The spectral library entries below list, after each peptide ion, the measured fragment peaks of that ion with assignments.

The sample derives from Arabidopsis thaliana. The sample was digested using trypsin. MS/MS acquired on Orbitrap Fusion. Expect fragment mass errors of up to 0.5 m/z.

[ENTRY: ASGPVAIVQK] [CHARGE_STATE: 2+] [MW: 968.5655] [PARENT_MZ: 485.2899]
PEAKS
* 558.4 -> 100 <y5>;
* 377.9 -> 98 <y7++>;
* 374.2 -> 68 <y3>;
* 147.1 -> 62 <y1>;
* 155.1 -> 54;
* 129.2 -> 50 <y1-H2O>;
* 275.3 -> 49 <y2>;
* 657.4 -> 48 <y6>;
* 258.2 -> 47;
* 169.2 -> 45;
* 559.5 -> 41 <y5 isotope>;
* 487.5 -> 39 <y4>;
* 811.7 -> 39 <y8>;
* 127.2 -> 36;
* 476.5 -> 35 <prec-H2O++>;
* 130.1 -> 33;
* 131.2 -> 27;
* 754.6 -> 25 <y7>;
* 141.1 -> 25 <b2-H2O>;
* 309.6 -> 25;
* 159.1 -> 23 <b2>;
* 394.2 -> 22 <b5-H2O>;
* 284.3 -> 22;
* 143.1 -> 22;
* 455.7 -> 22;
* 268.1 -> 21;
* 198.2 -> 21 <b3-H2O>;
* 421.2 -> 21;
* 384.6 -> 21;
* 468.1 -> 21;
* 341.4 -> 21;
* 185.1 -> 20;
* 257.4 -> 19;
* 439.5 -> 18;
* 369.8 -> 18;
* 658.5 -> 18 <y6 isotope>;
* 313.2 -> 18 <b4>;
* 812.6 -> 17 <y8 isotope>;
* 410.3 -> 17;
* 446.2 -> 17;
* 240.2 -> 17;
* 399.1 -> 16;
* 381.3 -> 16;
* 226.2 -> 16;
* 454.8 -> 15;
* 136.3 -> 15;
* 506.4 -> 15;
* 797.5 -> 15;
* 325.3 -> 15;
* 755.4 -> 15 <y7 isotope>;
* 175.2 -> 14;
* 215.5 -> 14;
* 228.3 -> 14;
* 469.5 -> 14;
* 424.2 -> 14;
* 411.3 -> 14;
* 254.1 -> 14;
* 888.3 -> 14;
* 489.4 -> 13;
* 509.4 -> 13;
* 440.1 -> 13;
* 187.1 -> 13;
* 200.1 -> 13;
* 404.3 -> 13
Match probability: 99%

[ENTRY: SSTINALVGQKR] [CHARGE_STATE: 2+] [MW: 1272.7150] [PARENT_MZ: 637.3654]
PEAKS
* 885.6 -> 100 <y8>;
* 886.6 -> 84;
* 587.5 -> 67 <y5>;
* 488.3 -> 65 <y4>;
* 258.2 -> 64 <b3-H2O>;
* 771.5 -> 56 <y7>;
* 175.1 -> 55 <b2 or y1>;
* 588.3 -> 52;
* 700.5 -> 50 <y6>;
* 129.2 -> 46;
* 215.1 -> 46;
* 628.6 -> 43 <prec-H2O++>;
* 508.4 -> 42;
* 173.0 -> 39;
* 504.6 -> 37;
* 539.3 -> 36;
* 491.3 -> 32;
* 130.2 -> 31;
* 772.5 -> 30 <y7 isotope>;
* 631.5 -> 29;
* 1032.2 -> 29;
* 619.8 -> 28;
* 516.3 -> 28;
* 556.1 -> 27;
* 518.1 -> 26;
* 500.2 -> 25;
* 509.2 -> 24;
* 147.1 -> 24 <a2>;
* 929.5 -> 24;
* 507.1 -> 24;
* 918.5 -> 23;
* 625.6 -> 23;
* 868.7 -> 23;
* 243.1 -> 23;
* 522.6 -> 23;
* 550.5 -> 21 <y10++ or b11++>;
* 518.9 -> 21;
* 869.6 -> 21;
* 534.0 -> 21;
* 601.5 -> 20;
* 684.5 -> 20;
* 1030.6 -> 20;
* 585.3 -> 20;
* 564.9 -> 20;
* 487.3 -> 20;
* 339.3 -> 19;
* 557.5 -> 19;
* 503.4 -> 19 <b5>;
* 471.2 -> 19;
* 514.2 -> 19;
* 755.3 -> 19;
* 609.4 -> 19;
* 195.1 -> 19;
* 998.7 -> 19 <y9>;
* 371.2 -> 19 <b4-H2O>;
* 579.9 -> 19;
* 443.0 -> 18;
* 499.4 -> 18;
* 842.6 -> 18;
* 572.5 -> 18;
* 999.7 -> 18;
* 982.6 -> 18;
* 187.1 -> 17;
* 197.2 -> 17
Match probability: 99%

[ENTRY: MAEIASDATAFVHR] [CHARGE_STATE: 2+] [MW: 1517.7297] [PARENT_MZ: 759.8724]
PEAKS
* 1074.6 -> 100 <y10>;
* 332.2 -> 99 <b3>;
* 1003.6 -> 84 <y9>;
* 454.8 -> 76;
* 1075.5 -> 74 <y10 isotope>;
* 175.2 -> 73 <y1 or a2>;
* 129.2 -> 67;
* 730.2 -> 59;
* 801.3 -> 57 <y7>;
* 636.3 -> 53;
* 744.0 -> 52;
* 751.1 -> 51 <prec-H2O++>;
* 646.1 -> 50;
* 299.2 -> 48;
* 729.0 -> 48;
* 385.2 -> 47;
* 710.4 -> 45;
* 606.0 -> 44;
* 627.1 -> 44;
* 584.9 -> 42;
* 696.6 -> 40;
* 695.5 -> 37;
* 711.2 -> 37;
* 651.5 -> 36;
* 1046.6 -> 36;
* 147.1 -> 35;
* 226.2 -> 35;
* 618.4 -> 35;
* 715.5 -> 34;
* 485.4 -> 34;
* 551.3 -> 34;
* 569.5 -> 34;
* 417.3 -> 32 <a4>;
* 360.9 -> 32;
* 203.3 -> 32 <b2>;
* 1187.5 -> 32 <y11>;
* 601.8 -> 31;
* 490.1 -> 31;
* 558.3 -> 31 <y4>;
* 714.5 -> 31;
* 301.0 -> 31;
* 757.2 -> 30;
* 754.3 -> 30;
* 359.0 -> 30;
* 621.3 -> 30;
* 663.2 -> 30;
* 701.6 -> 30;
* 1073.4 -> 30;
* 1028.3 -> 29;
* 185.1 -> 29 <b2-H2O>;
* 505.5 -> 29;
* 1317.8 -> 29;
* 322.3 -> 29;
* 577.6 -> 28;
* 251.0 -> 28;
* 537.3 -> 26;
* 1220.5 -> 26;
* 225.1 -> 26;
* 624.9 -> 26;
* 543.0 -> 26;
* 583.0 -> 26;
* 557.5 -> 25;
* 628.8 -> 25;
* 472.4 -> 25
Match probability: 99%

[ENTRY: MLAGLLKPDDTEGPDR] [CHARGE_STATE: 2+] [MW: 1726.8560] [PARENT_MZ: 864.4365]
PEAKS
* 1001.4 -> 100 <y9>;
* 1002.4 -> 40 <y9 isotope>;
* 1129.5 -> 37 <y10>;
* 1242.7 -> 24 <y11>;
* 674.3 -> 21 <y6>;
* 742.4 -> 21 <y14++>;
* 242.2 -> 17;
* 373.3 -> 17 <b4>;
* 486.2 -> 17 <b5>;
* 1243.5 -> 17 <y11 isotope>;
* 444.3 -> 16 <y4>;
* 217.2 -> 16 <a2>;
* 458.1 -> 15;
* 129.1 -> 12;
* 355.3 -> 11 <b4-H2O>;
* 245.2 -> 10 <b2>;
* 1412.7 -> 10 <y13>;
* 1130.6 -> 9 <y10 isotope>;
* 175.2 -> 9 <y1>;
* 571.5 -> 9 <a6>;
* 789.4 -> 8 <y7>;
* 565.3 -> 8 <y10++>;
* 855.8 -> 8;
* 313.1 -> 7;
* 427.3 -> 7 <y4-NH3>;
* 555.3 -> 6 <y5-H2O>;
* 554.5 -> 6;
* 338.3 -> 6;
* 727.2 -> 6;
* 599.3 -> 6 <b6>;
* 537.2 -> 6;
* 743.6 -> 5;
* 517.3 -> 5;
* 953.3 -> 5;
* 983.7 -> 5;
* 799.0 -> 5 <y15++>;
* 1055.5 -> 5;
* 671.5 -> 5;
* 1125.4 -> 5;
* 1069.6 -> 5;
* 1112.4 -> 5;
* 940.5 -> 4;
* 487.4 -> 4 <b5 isotope>;
* 859.5 -> 4;
* 327.4 -> 4;
* 1132.5 -> 4;
* 410.4 -> 4;
* 468.4 -> 4 <b5-H2O>;
* 441.3 -> 4;
* 459.1 -> 4;
* 843.6 -> 4;
* 345.3 -> 4 <a4>;
* 959.3 -> 4;
* 1355.6 -> 4;
* 874.2 -> 4;
* 270.2 -> 4;
* 1152.2 -> 4;
* 927.6 -> 4;
* 605.1 -> 4;
* 725.3 -> 3;
* 470.4 -> 3;
* 1003.4 -> 3;
* 810.5 -> 3;
* 998.7 -> 3
Match probability: 99%

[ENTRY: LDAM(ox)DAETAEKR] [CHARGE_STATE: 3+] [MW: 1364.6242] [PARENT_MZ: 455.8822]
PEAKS
* 919.4 -> 100 <y8>;
* 303.3 -> 66 <y2>;
* 604.4 -> 65 <y5>;
* 733.4 -> 60 <y6>;
* 175.2 -> 59 <y1>;
* 920.5 -> 58 <y8 isotope>;
* 201.1 -> 53 <a2>;
* 138.1 -> 53;
* 136.1 -> 51;
* 804.5 -> 47 <y7>;
* 187.0 -> 40;
* 334.1 -> 38;
* 159.1 -> 36;
* 129.2 -> 36;
* 503.3 -> 34 <y4>;
* 229.2 -> 34 <b2>;
* 232.2 -> 32;
* 605.4 -> 28 <y5 isotope>;
* 402.7 -> 28;
* 183.1 -> 28;
* 270.1 -> 27;
* 534.1 -> 27;
* 510.2 -> 25;
* 595.1 -> 25;
* 432.3 -> 25 <y3>;
* 480.4 -> 25;
* 302.6 -> 25;
* 460.4 -> 24 <y8++>;
* 537.3 -> 23;
* 504.3 -> 22;
* 734.5 -> 22 <y6 isotope>;
* 585.9 -> 22;
* 730.4 -> 21;
* 193.1 -> 21;
* 502.0 -> 20;
* 347.1 -> 20;
* 263.1 -> 19;
* 361.9 -> 19;
* 805.4 -> 18 <y7 isotope>;
* 343.9 -> 17;
* 202.1 -> 17;
* 155.0 -> 16;
* 433.3 -> 16;
* 359.2 -> 16;
* 471.4 -> 16;
* 525.1 -> 15;
* 157.1 -> 15;
* 627.0 -> 14 <y11++>;
* 521.3 -> 14;
* 450.5 -> 14;
* 304.3 -> 14;
* 569.9 -> 14;
* 267.1 -> 14;
* 358.3 -> 13;
* 492.4 -> 13;
* 449.2 -> 13;
* 470.4 -> 13;
* 316.2 -> 13;
* 452.2 -> 13;
* 249.4 -> 13;
* 224.1 -> 13;
* 539.2 -> 12;
* 130.2 -> 12;
* 438.3 -> 12
Match probability: 99%